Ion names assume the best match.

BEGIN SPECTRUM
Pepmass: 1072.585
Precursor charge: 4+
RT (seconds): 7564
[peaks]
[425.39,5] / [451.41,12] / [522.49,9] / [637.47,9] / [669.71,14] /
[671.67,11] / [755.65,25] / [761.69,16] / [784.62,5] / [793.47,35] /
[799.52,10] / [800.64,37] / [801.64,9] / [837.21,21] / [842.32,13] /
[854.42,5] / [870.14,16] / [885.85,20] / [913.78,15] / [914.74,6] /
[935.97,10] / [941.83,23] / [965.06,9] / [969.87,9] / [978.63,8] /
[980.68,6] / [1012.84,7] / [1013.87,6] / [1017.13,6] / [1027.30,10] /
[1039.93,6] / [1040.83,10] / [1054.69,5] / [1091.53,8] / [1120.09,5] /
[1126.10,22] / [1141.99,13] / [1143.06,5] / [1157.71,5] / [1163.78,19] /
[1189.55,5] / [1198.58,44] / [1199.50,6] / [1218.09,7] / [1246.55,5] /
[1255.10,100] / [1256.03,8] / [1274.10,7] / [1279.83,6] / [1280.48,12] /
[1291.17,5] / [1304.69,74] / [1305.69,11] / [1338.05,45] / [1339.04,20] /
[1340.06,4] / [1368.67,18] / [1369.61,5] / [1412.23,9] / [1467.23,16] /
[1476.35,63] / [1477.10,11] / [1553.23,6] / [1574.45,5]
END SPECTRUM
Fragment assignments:
  451.41 y1
  522.49 y2
  637.47 y3
  800.64 y4
  913.78 y5
  1012.84 y6
  1338.05 y9
  669.71 y9^2
  1553.23 y11
  1291.17 y29^3
  671.67 b6^2
  784.62 b8^2
  842.32 b9^2
  885.85 b10^2
  1027.30 b13^2
  1091.53 b14^2
  1198.58 b16^2
  1255.10 b17^2
  1304.69 b18^2
  1368.67 b19^2
  1412.23 b20^2
  1189.55 b16-H2O^2
  1467.23 b21-H2O^2
  969.87 a3 or b12^2
  1141.99 y7 or b15^2
  801.64 y4 M+1
  914.74 y5 M+1
  1339.04 y9 M+1
Ranked matches:
1. (+304.21)-IK(+304.21)FETNPEDSPADQTLIVQSQPVEVIYDAK(+304.21) | very strong
Modifications: a TMTpro tag on the N-terminus, a TMTpro tag on K2 and a TMTpro tag on K30
Chemical formula: C174[13C]21H311N39[15N]6O61
Intensity explained: 56%
Cleavages seen: 19 of 29
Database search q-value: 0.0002
Species: Homo sapiens

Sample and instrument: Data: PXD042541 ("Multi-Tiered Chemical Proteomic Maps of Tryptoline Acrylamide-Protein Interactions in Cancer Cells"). The sample originates from Homo sapiens. Proteins were subjected to digestion with trypsin. The fragmentation method was CID. The fragment scans are low resolution (about ±0.5 m/z).